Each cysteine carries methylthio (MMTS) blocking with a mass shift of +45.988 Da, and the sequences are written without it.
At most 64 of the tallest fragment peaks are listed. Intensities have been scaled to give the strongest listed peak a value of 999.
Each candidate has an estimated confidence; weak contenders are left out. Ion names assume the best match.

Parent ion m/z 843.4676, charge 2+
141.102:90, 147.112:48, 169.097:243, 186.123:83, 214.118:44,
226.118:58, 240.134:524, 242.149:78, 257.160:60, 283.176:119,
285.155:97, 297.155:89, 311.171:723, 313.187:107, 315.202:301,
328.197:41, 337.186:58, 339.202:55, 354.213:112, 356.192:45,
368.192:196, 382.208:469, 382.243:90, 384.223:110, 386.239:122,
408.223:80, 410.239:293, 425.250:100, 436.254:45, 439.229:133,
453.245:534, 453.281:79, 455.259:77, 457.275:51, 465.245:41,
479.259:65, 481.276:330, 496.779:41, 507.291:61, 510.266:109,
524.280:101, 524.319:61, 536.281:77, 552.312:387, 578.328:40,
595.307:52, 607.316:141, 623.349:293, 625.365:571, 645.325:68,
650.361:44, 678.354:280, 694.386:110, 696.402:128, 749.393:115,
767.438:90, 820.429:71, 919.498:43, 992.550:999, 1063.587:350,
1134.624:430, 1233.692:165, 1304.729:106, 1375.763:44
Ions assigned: 147.112 y1 | 315.202 y3 | 386.239 y4 | 457.275 y5 | 625.365 y7 | 696.402 y8 | 767.438 y9 | 992.550 y11 | 496.779 y11(2+) | 1063.587 y12 | 1134.624 y13 | 1233.692 y14 | 1304.729 y15 | 1375.763 y16 | 240.134 b3 | 311.171 b4 | 382.208 b5 | 453.245 b6 | 552.312 b7 | 623.349 b8 | 694.386 b9 | 919.498 b11 | 283.176 a4 | 354.213 a5 | 425.250 a6 | 524.319 a7 | 141.102 internal AP-CO | 169.097 internal AP | 214.118 internal AAA | 226.118 internal PQ | 242.149 internal AAV | 297.155 internal APQ | 313.187 internal AAAV | 339.202 internal VAAP | 368.192 internal AAPQ | 408.223 internal PAAAP | 410.239 internal PAAAV | 465.245 internal PQAAP | 479.259 internal PAAAPA | 481.276 internal PAAAVA | 536.281 internal PQAAPA
Possible identities:
1) AAPAAAVAAPQAAPAAAPAK (0.98)
Elemental formula: C75H124N22O22; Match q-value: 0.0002; Measured neutral mass: 1684.921 Da

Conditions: Sample from Marchantia polymorpha. Protein digestion was performed with trypsin. Instrument = Orbitrap Exploris 480; fragmentation = HCD.